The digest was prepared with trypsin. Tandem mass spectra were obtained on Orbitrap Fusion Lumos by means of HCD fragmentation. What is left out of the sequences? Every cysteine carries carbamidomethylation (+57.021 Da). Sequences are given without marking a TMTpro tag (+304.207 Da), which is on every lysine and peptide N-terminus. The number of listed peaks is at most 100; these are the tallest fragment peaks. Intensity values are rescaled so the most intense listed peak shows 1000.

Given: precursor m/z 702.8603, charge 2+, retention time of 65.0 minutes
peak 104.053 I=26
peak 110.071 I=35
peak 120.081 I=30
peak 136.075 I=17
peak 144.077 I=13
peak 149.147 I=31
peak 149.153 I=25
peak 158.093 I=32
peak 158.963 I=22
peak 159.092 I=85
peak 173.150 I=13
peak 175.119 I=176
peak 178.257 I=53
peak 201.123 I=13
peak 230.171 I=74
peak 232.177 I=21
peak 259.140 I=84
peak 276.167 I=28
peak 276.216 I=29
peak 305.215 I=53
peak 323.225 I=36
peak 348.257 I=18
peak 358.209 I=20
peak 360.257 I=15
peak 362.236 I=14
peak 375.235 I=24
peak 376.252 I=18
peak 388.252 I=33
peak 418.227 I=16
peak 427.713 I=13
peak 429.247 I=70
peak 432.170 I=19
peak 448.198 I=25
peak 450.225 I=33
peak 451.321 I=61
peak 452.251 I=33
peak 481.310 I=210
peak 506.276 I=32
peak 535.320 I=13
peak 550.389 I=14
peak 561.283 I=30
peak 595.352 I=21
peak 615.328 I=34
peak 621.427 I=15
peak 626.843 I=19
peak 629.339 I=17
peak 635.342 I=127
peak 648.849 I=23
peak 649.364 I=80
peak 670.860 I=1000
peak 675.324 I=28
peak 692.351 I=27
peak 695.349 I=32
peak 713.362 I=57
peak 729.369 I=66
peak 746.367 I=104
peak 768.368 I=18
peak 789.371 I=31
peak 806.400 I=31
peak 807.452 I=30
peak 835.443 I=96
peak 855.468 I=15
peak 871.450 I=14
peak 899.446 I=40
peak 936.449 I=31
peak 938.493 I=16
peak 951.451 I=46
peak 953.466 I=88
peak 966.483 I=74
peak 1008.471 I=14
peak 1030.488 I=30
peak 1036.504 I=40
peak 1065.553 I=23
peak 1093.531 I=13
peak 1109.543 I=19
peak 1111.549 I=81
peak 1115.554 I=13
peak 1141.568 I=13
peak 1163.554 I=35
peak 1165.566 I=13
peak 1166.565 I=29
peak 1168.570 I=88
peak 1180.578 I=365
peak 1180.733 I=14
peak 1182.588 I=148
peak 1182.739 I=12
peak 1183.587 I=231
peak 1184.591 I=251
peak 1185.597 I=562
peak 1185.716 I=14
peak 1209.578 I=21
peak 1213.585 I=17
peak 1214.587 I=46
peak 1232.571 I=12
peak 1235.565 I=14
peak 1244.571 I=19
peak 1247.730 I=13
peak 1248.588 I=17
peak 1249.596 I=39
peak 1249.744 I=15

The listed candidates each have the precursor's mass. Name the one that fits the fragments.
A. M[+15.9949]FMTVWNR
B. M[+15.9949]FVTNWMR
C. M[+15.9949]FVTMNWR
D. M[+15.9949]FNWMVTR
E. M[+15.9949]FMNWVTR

Candidate D: M[+15.9949]FNWMVTR. Matches among the b and y ions: 4 for A, 4 for B, 4 for C, 11 for D and 7 for E.

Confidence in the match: firm
Matched peaks: 670.860 precursor-CH4SO++ | 175.119 y(1) | 835.443 b(4)-CH4SO | 953.466 y(7) | 159.092 immonium W | 259.140 y(2)-NH3 | 1111.549 b(6)-H2O | 649.364 b(3)-CH4SO | 966.483 b(5)-CH4SO | 713.362 b(3) | 305.215 whole tag | 899.446 b(4) | 452.251 b(1) | 695.349 b(3)-H2O | 506.276 y(4) | 158.093 y(1)-NH3 | 936.449 y(7)-NH3 | 806.400 y(6) | 789.371 y(6)-NH3 | 1030.488 b(5) | 120.081 immonium F | 276.167 y(2) | 675.324 y(5)-NH3 | 692.351 y(5) | 104.053 immonium M | 375.235 y(3) | 1065.553 b(6)-CH4SO | 358.209 y(3)-NH3 | 871.450 a(4) | 535.320 b(2)-CH4SO